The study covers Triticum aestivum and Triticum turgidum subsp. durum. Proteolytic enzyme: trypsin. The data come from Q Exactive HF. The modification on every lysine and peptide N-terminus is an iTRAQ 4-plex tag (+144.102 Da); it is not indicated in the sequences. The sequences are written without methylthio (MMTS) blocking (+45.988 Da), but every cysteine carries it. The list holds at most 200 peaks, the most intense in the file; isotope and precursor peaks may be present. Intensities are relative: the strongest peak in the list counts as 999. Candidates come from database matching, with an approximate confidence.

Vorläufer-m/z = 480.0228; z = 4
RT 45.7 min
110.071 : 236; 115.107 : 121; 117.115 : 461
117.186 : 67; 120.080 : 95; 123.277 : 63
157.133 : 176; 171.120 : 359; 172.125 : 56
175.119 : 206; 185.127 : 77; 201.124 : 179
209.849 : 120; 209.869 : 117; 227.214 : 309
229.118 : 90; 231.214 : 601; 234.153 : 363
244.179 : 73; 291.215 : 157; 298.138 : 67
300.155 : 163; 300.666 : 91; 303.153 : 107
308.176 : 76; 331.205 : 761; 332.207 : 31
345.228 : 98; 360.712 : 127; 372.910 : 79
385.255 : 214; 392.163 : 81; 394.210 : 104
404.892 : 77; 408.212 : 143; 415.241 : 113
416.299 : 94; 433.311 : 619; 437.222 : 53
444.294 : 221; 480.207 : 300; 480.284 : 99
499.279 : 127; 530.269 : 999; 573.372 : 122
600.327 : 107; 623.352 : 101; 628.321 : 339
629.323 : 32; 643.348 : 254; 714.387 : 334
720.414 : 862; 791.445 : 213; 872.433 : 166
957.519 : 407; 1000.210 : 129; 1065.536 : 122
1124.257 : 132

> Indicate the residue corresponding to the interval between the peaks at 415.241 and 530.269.
Gap: 115.028 | Match: aspartate (D) | Residue mass: 115.027

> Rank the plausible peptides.
AAQDIALADLAPTHPIR
Chance of being right: 0.99

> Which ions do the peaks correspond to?
immonium H at 110.071; tag reporter at 115.107; tag reporter at 117.115; y1+ at 175.119; internal DIA at 300.155; y6++ at 360.712; y3+ at 385.255; b3+ at 415.241; b4+ at 530.269; y5+ at 623.352; b5+ at 643.348; b6+ at 714.387; y6+ at 720.414; y7+ at 791.445

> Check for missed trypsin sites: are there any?
No site was missed.